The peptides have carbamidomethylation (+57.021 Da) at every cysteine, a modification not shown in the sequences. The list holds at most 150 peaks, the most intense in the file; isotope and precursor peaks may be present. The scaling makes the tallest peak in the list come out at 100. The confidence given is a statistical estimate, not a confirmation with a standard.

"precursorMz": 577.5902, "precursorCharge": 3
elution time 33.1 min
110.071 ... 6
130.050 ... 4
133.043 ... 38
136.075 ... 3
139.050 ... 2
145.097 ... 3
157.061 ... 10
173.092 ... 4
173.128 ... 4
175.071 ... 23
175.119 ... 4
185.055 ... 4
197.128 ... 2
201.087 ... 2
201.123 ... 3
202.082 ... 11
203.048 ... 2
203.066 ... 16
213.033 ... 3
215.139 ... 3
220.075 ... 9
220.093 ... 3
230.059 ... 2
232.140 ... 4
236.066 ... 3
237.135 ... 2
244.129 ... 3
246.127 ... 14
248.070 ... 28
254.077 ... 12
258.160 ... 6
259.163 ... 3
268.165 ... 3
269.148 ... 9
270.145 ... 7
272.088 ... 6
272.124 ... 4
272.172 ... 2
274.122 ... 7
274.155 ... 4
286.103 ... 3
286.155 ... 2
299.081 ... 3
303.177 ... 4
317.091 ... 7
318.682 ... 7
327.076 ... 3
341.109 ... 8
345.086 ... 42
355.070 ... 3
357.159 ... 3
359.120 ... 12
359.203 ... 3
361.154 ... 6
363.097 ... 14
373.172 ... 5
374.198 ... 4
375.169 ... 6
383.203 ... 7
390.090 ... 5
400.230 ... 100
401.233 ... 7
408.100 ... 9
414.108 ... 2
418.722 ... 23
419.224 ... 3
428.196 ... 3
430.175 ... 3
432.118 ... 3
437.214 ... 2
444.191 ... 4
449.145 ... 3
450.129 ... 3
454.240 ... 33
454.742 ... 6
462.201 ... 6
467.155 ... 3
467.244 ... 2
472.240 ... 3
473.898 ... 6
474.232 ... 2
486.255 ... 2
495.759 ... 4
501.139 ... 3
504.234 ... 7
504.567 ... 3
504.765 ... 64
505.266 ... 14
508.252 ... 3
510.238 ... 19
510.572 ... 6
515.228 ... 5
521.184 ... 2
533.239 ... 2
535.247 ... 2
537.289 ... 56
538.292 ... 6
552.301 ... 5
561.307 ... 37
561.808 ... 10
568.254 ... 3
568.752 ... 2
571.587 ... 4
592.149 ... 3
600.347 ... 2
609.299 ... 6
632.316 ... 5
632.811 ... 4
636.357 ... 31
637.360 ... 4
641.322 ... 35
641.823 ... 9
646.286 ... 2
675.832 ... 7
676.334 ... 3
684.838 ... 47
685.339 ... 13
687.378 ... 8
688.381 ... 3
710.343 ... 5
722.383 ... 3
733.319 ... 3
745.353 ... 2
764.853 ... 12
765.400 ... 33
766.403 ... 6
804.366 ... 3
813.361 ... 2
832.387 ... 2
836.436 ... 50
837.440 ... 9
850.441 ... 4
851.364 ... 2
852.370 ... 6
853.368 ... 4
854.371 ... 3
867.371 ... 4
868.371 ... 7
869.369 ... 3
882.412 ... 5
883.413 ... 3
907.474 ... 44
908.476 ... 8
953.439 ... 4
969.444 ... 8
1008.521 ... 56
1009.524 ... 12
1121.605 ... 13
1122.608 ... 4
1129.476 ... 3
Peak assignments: 175.119 -> y1 | 232.140 -> y2 | 303.177 -> y3 | 400.230 -> y4 | 537.289 -> y5 | 269.148 -> y5^2 | 636.357 -> y6 | 318.682 -> y6^2 | 765.400 -> y7 | 383.203 -> y7^2 | 836.436 -> y8 | 418.722 -> y8^2 | 907.474 -> y9 | 454.240 -> y9^2 | 1008.521 -> y10 | 504.765 -> y10^2 | 1121.605 -> y11 | 561.307 -> y11^2 | 641.322 -> y12^2 | 684.838 -> y13^2 | 764.853 -> y14^2 | 510.238 -> y14^3 | 203.066 -> b2 | 363.097 -> b3 | 450.129 -> b4 | 374.198 -> y7-H2O^2 | 495.759 -> y10-H2O^2 | 552.301 -> y11-H2O^2 | 632.316 -> y12-H2O^2 | 675.832 -> y13-H2O^2 | 185.055 -> b2-H2O | 345.086 -> b3-H2O | 432.118 -> b4-H2O | 592.149 -> b5-H2O | 175.071 -> a2 | 571.587 -> prec-H2O^3 | 145.097 -> internal-TA-CO | 173.092 -> internal-TA | 197.128 -> internal-LT-H2O | 201.087 -> internal-AE | 215.139 -> internal-LT | 220.075 -> internal-SC-CO | 230.059 -> internal-SC-H2O | 237.135 -> internal-VH | 244.129 -> internal-TAA | 246.127 -> internal-CL-CO | 248.070 -> internal-SC | 272.124 -> internal-AAE | 274.122 -> internal-CL | 357.159 -> internal-CLT-H2O | 361.154 -> internal-SCL | 373.172 -> internal-TAAE | 375.169 -> internal-CLT | 390.090 -> internal-CSC-H2O | 408.100 -> internal-CSC | 437.214 -> internal-AEVH | 462.201 -> internal-SCLT | 521.184 -> internal-CSCL | 110.071 -> imm(H) | 133.043 -> imm(C(cam)) | 401.233 -> y4+i | 419.224 -> y8^2+i | 454.742 -> y9^2+i | 505.266 -> y10^2+i | 510.572 -> y14^3+i | 538.292 -> y5+i | 561.808 -> y11^2+i | 637.360 -> y6+i | 641.823 -> y12^2+i | 676.334 -> y13-H2O^2+i | 685.339 -> y13^2+i | 766.403 -> y7+i | 837.440 -> y8+i | 908.476 -> y9+i | 1009.524 -> y10+i | 1122.608 -> y11+i
Peptide call: DSCSCLTAAEVHPAGR, probability 99%
Modifications: only the fixed ones; Theoretical neutral mass: 1729.7512 Da; Explained intensity: 78%; Protein: Tyrosine-protein kinase receptor UFO (AXL, P30530); Protein's organism: Homo sapiens; Neutral mass: 1729.749 Da; Residues whose order the peaks leave open: D1-S2

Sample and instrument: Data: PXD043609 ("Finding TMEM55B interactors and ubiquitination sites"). Biological source: Homo sapiens. Experimental condition: strain: U2OS; material: cells; genotype: overexpression of TMEM55B-GFP; extract: GFP immunoprecipitation, gel bands. Proteolysis was carried out with trypsin. Instrument: Orbitrap Fusion Lumos (fragmentation by HCD).